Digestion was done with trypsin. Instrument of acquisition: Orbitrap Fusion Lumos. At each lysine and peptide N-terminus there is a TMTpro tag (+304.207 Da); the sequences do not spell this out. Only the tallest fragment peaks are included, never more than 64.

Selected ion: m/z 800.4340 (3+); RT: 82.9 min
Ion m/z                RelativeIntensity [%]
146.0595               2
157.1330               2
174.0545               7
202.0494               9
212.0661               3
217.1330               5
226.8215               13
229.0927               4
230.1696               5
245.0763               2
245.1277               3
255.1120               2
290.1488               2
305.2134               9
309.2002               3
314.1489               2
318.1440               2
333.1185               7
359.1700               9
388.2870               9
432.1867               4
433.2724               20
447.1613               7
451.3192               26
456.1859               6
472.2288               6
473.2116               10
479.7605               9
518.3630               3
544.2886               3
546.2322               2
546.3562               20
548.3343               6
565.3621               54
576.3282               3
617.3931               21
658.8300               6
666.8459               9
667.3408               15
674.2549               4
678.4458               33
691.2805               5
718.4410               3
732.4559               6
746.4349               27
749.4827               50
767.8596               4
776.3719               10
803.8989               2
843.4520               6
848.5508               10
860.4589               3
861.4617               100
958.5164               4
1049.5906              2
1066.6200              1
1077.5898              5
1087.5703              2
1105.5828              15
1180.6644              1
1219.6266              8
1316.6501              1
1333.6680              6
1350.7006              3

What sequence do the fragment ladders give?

The neutral mass calculated from the precursor m/z 800.4340 and charge 3+ is 2398.280 Da.

In the y series, reading runs from the C-terminus and begins at water plus a proton (19.018):
y1 451.3192: +432.3014 = K(+304.21)
y2 565.3621: +114.0429 = N
y3 678.4458: +113.0837 = L/I
y4 749.4827: +71.0369 = A
y5 848.5508: +99.0681 = V
y(n) 1066.6200: +218.0692 = a gap that fits A + M(+15.99), or M + S (order open)
y(n) 1180.6644: +114.0444 = N
Intact peptide (MH+) less the final y ion: 1218.62 = an unresolved gap

We read the b series from the N-terminus, starting from a proton (1.007):
b1 433.2724: +432.2651 = Q with the terminal +304.21
b2 546.3562: +113.0838 = L/I
b3 617.3931: +71.0369 = A
b4 746.4349: +129.0418 = E
b5 861.4617: +115.0268 = D
b6 958.5164: +97.0547 = P
b7 1105.5828: +147.0664 = F
b8 1219.6266: +114.0438 = N
b9 1333.6680: +114.0414 = N

Putting the steps together: QLAEDPFNN<218.0692>VALNK. This is not a full sequence. Each L may be isoleucine.

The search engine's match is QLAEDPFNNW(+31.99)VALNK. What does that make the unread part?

Gap 218.0692 -> W(+31.99) (218.069)
Peptide mass: 2398.278 Da (calculated).

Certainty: probable, 90%
Fragment ions: PF-CO internal = 217.13; NN internal = 229.09; ED internal = 245.08; PF internal = 245.13; W(+31.99)V-CO internal = 290.15; whole tag = 305.21; W(+31.99)V internal = 318.14; NW(+31.99) internal = 333.12; PFN internal = 359.17; NW(+31.99)V internal = 432.19; b1 = 433.27; NNW(+31.99) internal = 447.16; y1 = 451.32; PFNN internal = 473.21; a2 = 518.36; NNW(+31.99)V internal = 546.23; b2 = 546.36; y2-NH3 = 548.33; y2 = 565.36; b3 = 617.39; y3 = 678.45; PFNNW(+31.99) internal = 691.28; a4 = 718.44; y4-NH3 = 732.46; b4 = 746.43; y4 = 749.48; b5-H2O = 843.45; y5 = 848.55; b5 = 861.46; b6 = 958.52; y6-NH3 = 1049.59; y6 = 1066.62; a7 = 1077.59; b7-H2O = 1087.57; b7 = 1105.58; y7 = 1180.66; b8 = 1219.63; b9-NH3 = 1316.65; b9 = 1333.67